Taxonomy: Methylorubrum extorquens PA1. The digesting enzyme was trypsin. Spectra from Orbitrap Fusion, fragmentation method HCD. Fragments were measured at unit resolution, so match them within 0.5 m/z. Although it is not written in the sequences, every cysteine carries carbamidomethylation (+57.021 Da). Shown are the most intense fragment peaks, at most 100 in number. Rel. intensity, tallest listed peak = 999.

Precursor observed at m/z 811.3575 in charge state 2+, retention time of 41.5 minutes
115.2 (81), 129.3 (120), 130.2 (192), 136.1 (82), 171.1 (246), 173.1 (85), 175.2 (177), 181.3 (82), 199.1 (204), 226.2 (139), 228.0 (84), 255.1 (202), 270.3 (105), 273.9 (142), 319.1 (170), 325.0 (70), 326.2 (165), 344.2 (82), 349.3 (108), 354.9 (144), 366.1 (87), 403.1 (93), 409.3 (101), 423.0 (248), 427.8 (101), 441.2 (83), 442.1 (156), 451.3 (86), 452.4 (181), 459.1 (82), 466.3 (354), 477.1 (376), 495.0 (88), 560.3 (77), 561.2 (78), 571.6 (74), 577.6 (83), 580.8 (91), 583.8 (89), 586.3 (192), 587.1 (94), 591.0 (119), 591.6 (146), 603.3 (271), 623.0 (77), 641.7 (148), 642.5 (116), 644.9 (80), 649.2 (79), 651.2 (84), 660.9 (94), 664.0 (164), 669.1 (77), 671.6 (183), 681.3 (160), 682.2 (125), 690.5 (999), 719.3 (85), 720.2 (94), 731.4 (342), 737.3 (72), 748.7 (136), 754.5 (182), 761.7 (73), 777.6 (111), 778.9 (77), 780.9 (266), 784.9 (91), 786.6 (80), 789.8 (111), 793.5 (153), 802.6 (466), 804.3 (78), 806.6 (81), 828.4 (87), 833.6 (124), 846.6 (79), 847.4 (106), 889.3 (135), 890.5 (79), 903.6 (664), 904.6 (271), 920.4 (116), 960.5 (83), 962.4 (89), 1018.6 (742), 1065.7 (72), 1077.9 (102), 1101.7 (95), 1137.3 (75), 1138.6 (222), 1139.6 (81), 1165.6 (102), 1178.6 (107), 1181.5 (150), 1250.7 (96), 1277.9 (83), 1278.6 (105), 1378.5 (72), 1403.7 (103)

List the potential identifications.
{"[Gln->pyro-Glu]-QMPTYDGDKHFGSR": 0.99}

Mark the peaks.
136.1 Imm-Y, 175.2 y1+, 226.2 b2-NH3+, 319.1 y3+, 441.2 b4+, 452.4 y8++, 466.3 y4+, 586.3 b5-H2O+ or y5-NH3+, 603.3 y5+, 690.5 y12++, 719.3 b6+, 731.4 y6+, 802.6 precursor-H2O++, 846.6 y7+, 903.6 y8+, 904.6 y8+ iso1, 1018.6 y9+, 1138.6 b10-H2O+, 1139.6 b10-H2O+ iso1, 1181.5 y10+

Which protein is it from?
PQQ-dependent aldose sugar dehydrogenase (Asd), signal peptide (yliI, A0A1P8QND1), residues 195 to 208 (shared; other genes: 2).